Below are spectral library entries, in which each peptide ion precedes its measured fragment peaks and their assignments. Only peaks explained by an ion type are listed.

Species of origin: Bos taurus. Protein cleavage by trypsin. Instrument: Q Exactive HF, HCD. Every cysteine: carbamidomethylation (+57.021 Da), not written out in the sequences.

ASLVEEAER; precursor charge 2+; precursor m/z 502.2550
159.077 16 b2
175.119 58 y1
244.109 54 y4-NH3(2+)
254.150 45 b3-H2O
272.164 12 b3
358.165 9 y6-NH3(2+)
375.197 14 y3
504.238 27 y4
615.279 12 y5-H2O
633.281 98 y5
732.349 100 y6
845.439 23 y7
Confidence in the match: 99%